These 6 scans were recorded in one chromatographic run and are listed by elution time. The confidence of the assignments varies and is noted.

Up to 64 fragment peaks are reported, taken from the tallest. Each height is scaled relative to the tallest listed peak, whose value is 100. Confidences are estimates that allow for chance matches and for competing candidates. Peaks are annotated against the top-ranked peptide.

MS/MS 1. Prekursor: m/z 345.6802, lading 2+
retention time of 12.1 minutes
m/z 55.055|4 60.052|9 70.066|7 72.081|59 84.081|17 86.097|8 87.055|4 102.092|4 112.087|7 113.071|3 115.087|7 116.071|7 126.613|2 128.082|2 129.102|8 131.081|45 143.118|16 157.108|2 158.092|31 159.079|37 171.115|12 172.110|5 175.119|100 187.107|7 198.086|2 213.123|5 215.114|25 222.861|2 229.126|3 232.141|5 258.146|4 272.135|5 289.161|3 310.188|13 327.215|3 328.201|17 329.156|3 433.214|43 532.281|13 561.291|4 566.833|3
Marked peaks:
V immonium: 72.081
R-NH3 immonium: 112.087
a2+: 131.081
int AV-CO: 143.118
y1-H2O+: 157.108
y1-NH3+: 158.092
b2+: 159.079
int AV: 171.115
y1+: 175.119
int VS: 187.107
y2-NH3+: 215.114
y2+: 232.141
b3+: 258.146
y3-NH3+: 272.135
y3+: 289.161
y4-NH3+: 329.156
y5+: 433.214
y6+: 532.281
Best hit: SAVSGGGR
Posterior probability: 0.60
Alternative assignments: nothing close

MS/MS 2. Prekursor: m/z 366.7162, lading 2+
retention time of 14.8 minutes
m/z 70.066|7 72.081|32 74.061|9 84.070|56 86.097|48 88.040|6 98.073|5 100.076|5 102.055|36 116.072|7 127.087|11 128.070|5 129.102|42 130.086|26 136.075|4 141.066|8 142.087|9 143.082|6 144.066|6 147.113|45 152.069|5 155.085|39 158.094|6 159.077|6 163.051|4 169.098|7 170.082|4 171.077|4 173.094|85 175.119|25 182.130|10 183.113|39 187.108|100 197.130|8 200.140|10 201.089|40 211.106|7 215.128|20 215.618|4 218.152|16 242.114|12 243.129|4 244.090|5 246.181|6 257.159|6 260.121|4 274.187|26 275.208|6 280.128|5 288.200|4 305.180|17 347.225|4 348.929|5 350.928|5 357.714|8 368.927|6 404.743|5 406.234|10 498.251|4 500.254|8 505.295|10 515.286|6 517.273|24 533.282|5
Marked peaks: none
Best hit: unknown

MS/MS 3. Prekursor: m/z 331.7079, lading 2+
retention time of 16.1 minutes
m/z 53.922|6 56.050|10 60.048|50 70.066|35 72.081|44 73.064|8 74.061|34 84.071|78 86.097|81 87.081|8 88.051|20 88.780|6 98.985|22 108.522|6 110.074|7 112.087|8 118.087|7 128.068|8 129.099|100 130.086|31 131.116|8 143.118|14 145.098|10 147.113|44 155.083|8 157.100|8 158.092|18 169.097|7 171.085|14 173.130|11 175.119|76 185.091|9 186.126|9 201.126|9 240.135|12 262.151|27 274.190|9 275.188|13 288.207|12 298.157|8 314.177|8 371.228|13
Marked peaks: none
Best hit: no confident match

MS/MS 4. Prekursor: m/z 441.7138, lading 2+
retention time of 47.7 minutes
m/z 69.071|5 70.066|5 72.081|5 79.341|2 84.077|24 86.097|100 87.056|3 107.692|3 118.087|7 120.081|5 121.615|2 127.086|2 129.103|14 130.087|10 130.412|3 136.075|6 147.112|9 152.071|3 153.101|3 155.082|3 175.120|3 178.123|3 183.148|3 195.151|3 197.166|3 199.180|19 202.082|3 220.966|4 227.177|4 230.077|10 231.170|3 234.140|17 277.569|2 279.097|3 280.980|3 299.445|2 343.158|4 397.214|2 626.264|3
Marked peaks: none
Best hit: unknown

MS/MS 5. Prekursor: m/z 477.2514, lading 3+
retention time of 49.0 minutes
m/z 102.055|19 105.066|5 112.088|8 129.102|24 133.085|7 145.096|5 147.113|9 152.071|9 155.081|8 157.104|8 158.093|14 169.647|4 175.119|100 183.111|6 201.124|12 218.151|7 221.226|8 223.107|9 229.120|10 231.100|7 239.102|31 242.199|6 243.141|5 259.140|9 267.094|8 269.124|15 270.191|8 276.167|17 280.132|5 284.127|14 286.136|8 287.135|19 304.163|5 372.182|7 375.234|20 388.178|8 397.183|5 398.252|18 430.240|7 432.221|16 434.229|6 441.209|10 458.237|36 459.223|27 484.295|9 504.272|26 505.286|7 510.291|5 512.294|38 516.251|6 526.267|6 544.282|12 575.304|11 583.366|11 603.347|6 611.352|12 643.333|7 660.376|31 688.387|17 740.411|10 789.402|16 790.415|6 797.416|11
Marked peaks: none
Best hit: no reliable match

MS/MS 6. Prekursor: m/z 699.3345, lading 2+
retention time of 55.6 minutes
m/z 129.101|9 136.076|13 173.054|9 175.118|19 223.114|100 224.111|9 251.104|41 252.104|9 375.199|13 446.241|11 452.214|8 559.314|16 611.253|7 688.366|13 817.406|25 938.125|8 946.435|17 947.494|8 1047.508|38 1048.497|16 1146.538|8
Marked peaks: none
Best hit: none found

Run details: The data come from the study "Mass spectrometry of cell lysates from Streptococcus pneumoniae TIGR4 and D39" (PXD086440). Organisms in this study: Streptococcus pneumoniae TIGR4 and Streptococcus pneumoniae D39. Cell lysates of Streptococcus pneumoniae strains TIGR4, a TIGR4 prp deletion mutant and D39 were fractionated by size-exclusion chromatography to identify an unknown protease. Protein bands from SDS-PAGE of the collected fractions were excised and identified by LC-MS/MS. Experimental condition: strain: TIGR4; genotype: wild type; material: cell lysate; extract: size-exclusion fractions 4-5, >10 kDa, SDS-PAGE band. Proteins were subjected to digestion with trypsin. The spectra were recorded on Q Exactive HF.